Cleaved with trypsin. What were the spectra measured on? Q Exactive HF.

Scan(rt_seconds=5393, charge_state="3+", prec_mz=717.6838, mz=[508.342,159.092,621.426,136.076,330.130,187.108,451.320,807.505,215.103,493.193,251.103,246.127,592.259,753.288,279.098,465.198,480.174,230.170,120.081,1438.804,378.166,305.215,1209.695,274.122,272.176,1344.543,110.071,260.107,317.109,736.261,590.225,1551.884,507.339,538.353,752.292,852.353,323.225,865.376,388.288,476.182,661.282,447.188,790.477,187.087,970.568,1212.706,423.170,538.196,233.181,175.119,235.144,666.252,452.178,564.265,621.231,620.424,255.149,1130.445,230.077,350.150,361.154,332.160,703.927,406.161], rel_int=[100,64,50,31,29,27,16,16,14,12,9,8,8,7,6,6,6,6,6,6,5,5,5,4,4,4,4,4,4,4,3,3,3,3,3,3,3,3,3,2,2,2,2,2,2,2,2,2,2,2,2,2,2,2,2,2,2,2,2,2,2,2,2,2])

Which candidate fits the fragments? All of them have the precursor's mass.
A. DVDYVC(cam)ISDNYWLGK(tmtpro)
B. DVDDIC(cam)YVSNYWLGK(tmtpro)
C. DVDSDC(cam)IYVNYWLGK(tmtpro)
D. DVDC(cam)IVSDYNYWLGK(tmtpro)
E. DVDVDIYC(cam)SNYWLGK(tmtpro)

The answer is DVDYVC(cam)ISDNYWLGK(tmtpro), option A. b and y ions matched to peaks: 12 for A, 8 for B, 8 for C, 8 for D and 8 for E.

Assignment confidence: confident, 99%
Fragment ions:
m/z 136.076: immonium Y
m/z 159.092: immonium W
m/z 187.108: a2
m/z 215.103: b2
m/z 230.077: DN internal
m/z 246.127: C(cam)I-CO internal
m/z 251.103: DY-CO internal
m/z 260.107: VC(cam) internal
m/z 274.122: C(cam)I internal
m/z 279.098: DY internal
m/z 305.215: tag ion
m/z 317.109: SDN internal
m/z 330.130: b3
m/z 350.150: YW internal
m/z 361.154: C(cam)IS internal
m/z 378.166: VDY internal
m/z 423.170: YVC(cam) internal
m/z 451.320: y1
m/z 465.198: a4
m/z 476.182: C(cam)ISD internal
m/z 480.174: SDNY internal
m/z 493.193: b4
m/z 508.342: y2
m/z 538.196: DYVC(cam) internal
m/z 564.265: a5
m/z 592.259: b5
m/z 621.426: y3
m/z 752.292: b6
m/z 790.477: y4-NH3
m/z 807.505: y4
m/z 865.376: b7
m/z 970.568: y5
m/z 1344.543: b11